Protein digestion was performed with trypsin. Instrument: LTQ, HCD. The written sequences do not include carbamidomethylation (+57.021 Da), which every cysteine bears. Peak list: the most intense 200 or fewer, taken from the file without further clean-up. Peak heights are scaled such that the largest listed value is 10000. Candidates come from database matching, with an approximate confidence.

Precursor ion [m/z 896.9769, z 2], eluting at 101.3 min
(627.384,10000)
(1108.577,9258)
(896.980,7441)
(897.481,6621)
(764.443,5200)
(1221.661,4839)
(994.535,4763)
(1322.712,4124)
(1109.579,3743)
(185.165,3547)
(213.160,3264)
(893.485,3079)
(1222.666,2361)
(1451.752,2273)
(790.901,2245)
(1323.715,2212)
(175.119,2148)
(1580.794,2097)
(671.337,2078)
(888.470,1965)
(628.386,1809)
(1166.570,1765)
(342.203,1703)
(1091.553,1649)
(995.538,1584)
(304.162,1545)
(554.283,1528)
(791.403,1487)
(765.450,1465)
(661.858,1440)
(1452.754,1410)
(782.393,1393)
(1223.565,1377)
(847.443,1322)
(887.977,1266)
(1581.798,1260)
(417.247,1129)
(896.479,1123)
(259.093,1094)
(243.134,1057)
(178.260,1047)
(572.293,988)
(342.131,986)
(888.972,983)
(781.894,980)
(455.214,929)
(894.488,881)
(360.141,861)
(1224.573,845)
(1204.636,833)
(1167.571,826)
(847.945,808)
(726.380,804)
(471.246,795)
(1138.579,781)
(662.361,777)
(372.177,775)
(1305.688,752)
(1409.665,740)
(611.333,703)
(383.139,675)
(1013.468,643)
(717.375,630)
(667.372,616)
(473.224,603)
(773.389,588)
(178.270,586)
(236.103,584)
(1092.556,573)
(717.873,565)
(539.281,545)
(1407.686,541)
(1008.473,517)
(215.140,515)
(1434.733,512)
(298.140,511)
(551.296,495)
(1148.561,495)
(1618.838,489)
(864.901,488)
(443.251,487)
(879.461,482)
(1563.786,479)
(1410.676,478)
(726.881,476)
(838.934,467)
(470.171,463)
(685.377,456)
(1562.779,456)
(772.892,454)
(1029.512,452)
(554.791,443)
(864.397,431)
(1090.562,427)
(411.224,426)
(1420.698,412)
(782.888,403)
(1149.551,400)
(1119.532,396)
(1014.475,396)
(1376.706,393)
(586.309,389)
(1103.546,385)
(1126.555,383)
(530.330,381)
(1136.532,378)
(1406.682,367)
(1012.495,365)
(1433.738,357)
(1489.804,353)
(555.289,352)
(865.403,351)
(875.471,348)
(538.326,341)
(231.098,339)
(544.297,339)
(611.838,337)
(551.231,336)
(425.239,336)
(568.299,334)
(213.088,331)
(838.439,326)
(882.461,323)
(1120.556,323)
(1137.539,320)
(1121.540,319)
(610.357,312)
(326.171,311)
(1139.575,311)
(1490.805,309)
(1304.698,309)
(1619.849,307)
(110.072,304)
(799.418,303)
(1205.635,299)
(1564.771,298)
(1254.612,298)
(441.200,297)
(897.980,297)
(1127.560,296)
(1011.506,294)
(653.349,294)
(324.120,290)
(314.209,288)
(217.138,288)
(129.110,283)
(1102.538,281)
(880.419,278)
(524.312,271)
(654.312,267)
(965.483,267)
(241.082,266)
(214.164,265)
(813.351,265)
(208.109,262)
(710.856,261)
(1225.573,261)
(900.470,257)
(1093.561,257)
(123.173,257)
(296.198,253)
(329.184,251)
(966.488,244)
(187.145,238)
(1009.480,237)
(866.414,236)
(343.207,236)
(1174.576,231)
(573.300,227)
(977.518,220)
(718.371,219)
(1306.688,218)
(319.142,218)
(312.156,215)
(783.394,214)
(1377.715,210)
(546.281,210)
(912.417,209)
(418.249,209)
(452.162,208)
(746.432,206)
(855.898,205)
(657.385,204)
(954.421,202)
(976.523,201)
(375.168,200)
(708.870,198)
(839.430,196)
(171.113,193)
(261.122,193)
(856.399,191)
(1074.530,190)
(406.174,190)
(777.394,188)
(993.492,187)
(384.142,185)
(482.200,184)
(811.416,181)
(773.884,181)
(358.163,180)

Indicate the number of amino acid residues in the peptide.
15 residues in total.

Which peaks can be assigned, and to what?
175.119 is y1, 304.162 is y2, 417.247 is y3, 530.330 is y4, 627.384 is y5, 764.443 is y6, 893.485 is y7, 994.535 is y8, 1108.577 is y9, 1221.661 is y10, 611.333 is y10 2+, 1322.712 is y11, 661.858 is y11 2+, 1451.752 is y12, 726.380 is y12 2+, 1580.794 is y13, 790.901 is y13 2+, 847.443 is y14 2+, 213.160 is b2, 342.203 is b3, 471.246 is b4, 572.293 is b5, 685.377 is b6, 799.418 is b7, 900.470 is b8, 1029.512 is b9, 1166.570 is b10, 1376.706 is b12, 1489.804 is b13, 1618.838 is b14, 610.357 is y5-NH3, 746.432 is y6-H2O, 875.471 is y7-H2O, 976.523 is y8-H2O, 1090.562 is y9-H2O, 1091.553 is y9-NH3, 546.281 is y9-NH3 2+, 1204.636 is y10-NH3, 1304.698 is y11-H2O, 1305.688 is y11-NH3, 653.349 is y11-NH3 2+, 1433.738 is y12-H2O, 1434.733 is y12-NH3, 717.375 is y12-H2O 2+, 1562.779 is y13-H2O, 781.894 is y13-H2O 2+, 838.439 is y14-H2O 2+, 838.934 is y14-NH3 2+, 554.283 is b5-H2O, 667.372 is b6-H2O, 782.393 is b7-NH3, 882.461 is b8-H2O, 1011.506 is b9-H2O, 1148.561 is b10-H2O, 185.165 is a2, 314.209 is a3, 443.251 is a4, 544.297 is a5, 657.385 is a6, 1138.579 is a10, 887.977 is prec-H2O 2+, 888.470 is prec-NH3 2+, 896.980 is prec 2+, 187.145 is int TL-CO, 213.088 is int ET-H2O, 215.140 is int TL, 231.098 is int ET, 241.082 is int EE-H2O, 243.134 is int LE, 259.093 is int EE, 329.184 is int TLN, 342.131 is int EET-H2O, 360.141 is int EET, 372.177 is int LEE, 473.224 is int LEET, 482.200 is int NTEH, 110.072 is Imm-H, 214.164 is b2 iso1, 343.207 is b3 iso1, 418.249 is y3 iso1, 555.289 is b5-H2O iso1, 573.300 is b5 iso1, 611.838 is y10 2+ iso1, 628.386 is y5 iso1, 662.361 is y11 2+ iso1, 717.873 is y12-H2O 2+ iso1, 718.371 is y12-H2O 2+ iso2, 726.881 is y12 2+ iso1, 765.450 is y6 iso1, 783.394 is b7-NH3 iso1, 791.403 is y13 2+ iso1, 839.430 is y14-NH3 2+ iso1, 847.945 is y14 2+ iso1, 888.972 is prec-NH3 2+ iso1, 894.488 is y7 iso1, 897.481 is prec 2+ iso1, 897.980 is prec 2+ iso2, 995.538 is y8 iso1, 1092.556 is y9-NH3 iso1, 1093.561 is y9-NH3 iso2, 1109.579 is y9 iso1, 1139.575 is a10 iso1, 1167.571 is b10 iso1, 1205.635 is y10-NH3 iso1, 1222.666 is y10 iso1, 1306.688 is y11-NH3 iso1, 1323.715 is y11 iso1, 1377.715 is b12 iso1, 1452.754 is y12 iso1, 1490.805 is b13 iso1, 1563.786 is y13-H2O iso1, 1581.798 is y13 iso1, 1619.849 is b14 iso1

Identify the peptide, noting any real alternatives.
1. VLEETLNTEHPLLER: 99%

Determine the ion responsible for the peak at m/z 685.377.
Peak at m/z 685.377, assigned b6: the first 6 residues (VLEETL), charge 1+.

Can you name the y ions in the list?
y1, y2, y3, y4, y5, y6, y7, y8, y9, y10, y11, y12, y13 and y14.

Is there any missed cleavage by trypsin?
None.